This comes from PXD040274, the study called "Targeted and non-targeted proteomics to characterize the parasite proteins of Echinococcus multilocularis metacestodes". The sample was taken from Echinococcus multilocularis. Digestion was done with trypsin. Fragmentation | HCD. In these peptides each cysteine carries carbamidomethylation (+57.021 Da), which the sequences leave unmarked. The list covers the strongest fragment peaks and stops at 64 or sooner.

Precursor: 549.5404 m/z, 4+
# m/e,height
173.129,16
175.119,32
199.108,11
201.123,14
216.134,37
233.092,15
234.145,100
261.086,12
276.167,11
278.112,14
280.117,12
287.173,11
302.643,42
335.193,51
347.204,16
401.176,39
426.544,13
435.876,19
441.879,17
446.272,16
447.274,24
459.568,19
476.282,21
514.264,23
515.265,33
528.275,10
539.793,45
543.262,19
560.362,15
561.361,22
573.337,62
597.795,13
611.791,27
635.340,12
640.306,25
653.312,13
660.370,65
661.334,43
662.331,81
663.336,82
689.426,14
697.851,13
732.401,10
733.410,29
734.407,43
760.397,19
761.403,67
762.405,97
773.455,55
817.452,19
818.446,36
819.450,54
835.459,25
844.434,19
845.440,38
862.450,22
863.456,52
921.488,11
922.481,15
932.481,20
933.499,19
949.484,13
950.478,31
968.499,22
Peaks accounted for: 660.370 = y6; 573.337 = y5; 773.455 = y7; 175.119 = y1; 611.791 = b10^2; 476.282 = y4; 543.262 = b9^2; 441.879 = b11^3; 653.312 = b11-18^2; 276.167 = y2; 287.173 = y5^2; 528.275 = b4
Peptide: RLEECRPSGHTVISPTVTR, secure
PTMs: only the fixed ones; Chemical formula: C91H155N31O30S; Theoretical neutral mass: 2194.1277 Da; Precursor error: +2.2 ppm; Explained intensity: 18%; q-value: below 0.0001; Residues whose order the peaks leave open: R1-E4, C5-G9, T16-V17